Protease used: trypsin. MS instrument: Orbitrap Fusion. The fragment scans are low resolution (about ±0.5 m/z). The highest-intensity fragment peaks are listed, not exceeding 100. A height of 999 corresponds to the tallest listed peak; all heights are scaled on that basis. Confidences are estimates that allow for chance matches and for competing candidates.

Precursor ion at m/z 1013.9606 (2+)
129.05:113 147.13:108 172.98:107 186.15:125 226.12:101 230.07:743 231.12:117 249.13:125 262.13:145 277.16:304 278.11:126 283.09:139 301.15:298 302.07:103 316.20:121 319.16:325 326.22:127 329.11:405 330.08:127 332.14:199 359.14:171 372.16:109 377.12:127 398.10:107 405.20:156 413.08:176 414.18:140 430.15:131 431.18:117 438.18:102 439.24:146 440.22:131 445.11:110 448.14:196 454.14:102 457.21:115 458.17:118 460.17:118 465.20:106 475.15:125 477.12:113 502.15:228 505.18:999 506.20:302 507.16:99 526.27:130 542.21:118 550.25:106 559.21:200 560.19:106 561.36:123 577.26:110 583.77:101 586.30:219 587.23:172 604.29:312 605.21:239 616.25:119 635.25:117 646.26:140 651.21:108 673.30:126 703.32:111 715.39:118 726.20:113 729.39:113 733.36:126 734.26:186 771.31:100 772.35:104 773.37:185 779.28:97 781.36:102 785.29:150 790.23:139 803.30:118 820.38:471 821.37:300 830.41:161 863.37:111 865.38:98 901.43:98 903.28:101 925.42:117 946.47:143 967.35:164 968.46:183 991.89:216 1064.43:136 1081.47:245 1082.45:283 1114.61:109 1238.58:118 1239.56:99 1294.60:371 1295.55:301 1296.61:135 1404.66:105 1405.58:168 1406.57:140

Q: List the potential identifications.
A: DGGVFEQGGVNFSEVWGDK - 0.99

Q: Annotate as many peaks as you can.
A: 505.18 [y4+]; 230.07 [b3+]; 820.38 [y7+]; 329.11 [b4+]; 1294.60 [y12+]; 319.16 [y3+]; 604.29 [y5+]; 506.20 [y4+ M+1]; 1295.55 [y12+ M+1]; 821.37 [y7+ M+1]; 301.15 [a4+ or y3-H2O+]; 1081.47 [y9+]; 605.21 [b6+]; 586.30 [y5-H2O+]; 448.14 [a5+]; 773.37 [b8-NH3+]; 1405.58 [b14-H2O+ or y13-NH3+]; 967.35 [y8+]; 262.13 [y2+]; 946.47 [b10+]; 790.23 [b8+]; 1064.43 [y9-NH3+]; 733.36 [y6+ or b7+]; 715.39 [b7-H2O+ or y6-H2O+]; 803.30 [y7-NH3+]; 458.17 [b5-H2O+]; 129.05 [y1-H2O+]; 577.26 [a6+]; 147.13 [y1+]; 172.98 [b2+]; 1404.66 [y13-H2O+]; 772.35 [b8-H2O+]

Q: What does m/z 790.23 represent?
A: mz=790.23; ion=b8+; description=the first 8 residues (DGGVFEQG), charge 1+

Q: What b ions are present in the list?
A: b2, b3, b4, b6, b8 and b10.

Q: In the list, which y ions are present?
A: y1, y2, y3, y4, y5, y7, y8, y9 and y12.